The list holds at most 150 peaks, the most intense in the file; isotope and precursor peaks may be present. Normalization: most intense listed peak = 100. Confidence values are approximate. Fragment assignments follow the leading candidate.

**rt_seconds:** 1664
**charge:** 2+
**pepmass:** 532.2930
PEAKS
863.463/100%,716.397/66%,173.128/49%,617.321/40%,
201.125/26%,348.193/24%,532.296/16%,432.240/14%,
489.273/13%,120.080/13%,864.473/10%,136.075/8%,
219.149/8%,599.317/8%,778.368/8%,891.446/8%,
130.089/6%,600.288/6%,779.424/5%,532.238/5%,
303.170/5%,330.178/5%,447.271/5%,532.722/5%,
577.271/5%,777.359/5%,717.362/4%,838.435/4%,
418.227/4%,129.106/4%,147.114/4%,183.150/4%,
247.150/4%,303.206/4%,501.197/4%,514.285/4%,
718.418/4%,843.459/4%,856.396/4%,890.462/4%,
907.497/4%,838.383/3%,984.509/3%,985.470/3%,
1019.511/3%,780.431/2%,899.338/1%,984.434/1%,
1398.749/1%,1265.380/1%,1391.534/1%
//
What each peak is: 147.114 y1 +K | 303.206 y3 +GV | 418.227 y4 +D | 489.273 y5 +A | 617.321 y6 +Q | 716.397 y7 +V | 863.463 y8 +F | 432.240 y8 2+ | 201.125 b2 +SL | 348.193 b3 +F | 447.271 b4 +V | 130.089 y1-NH3 | 599.317 y6-H2O | 600.288 y6-NH3 | 330.178 b3-H2O | 173.128 a2 | 532.296 parent 2+ | 120.080 imm F | 864.473 y8 isotope
Best match: SLFVQADGVK - almost certain
Mods: none
Chemical formula: C48H78N12O15
Mass error: +0.5 ppm
Explained intensity: 77%
Bond coverage: 7 of 9
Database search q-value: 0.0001
Taxon: Actinidia chinensis
Measured neutral mass: 1062.571 Da
Order not fixed by the main ion series: S1-L2, G8-V9

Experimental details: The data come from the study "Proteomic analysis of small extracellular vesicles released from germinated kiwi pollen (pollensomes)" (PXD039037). The sample was obtained from Actinidia chinensis. Sample details: material: extracellular vesicles from pollen; treatment: germinated pollen; medium: germination medium (10% sucrose, boric acid, calcium nitrate). Digestion protease: trypsin. The instrument was TripleTOF 6600.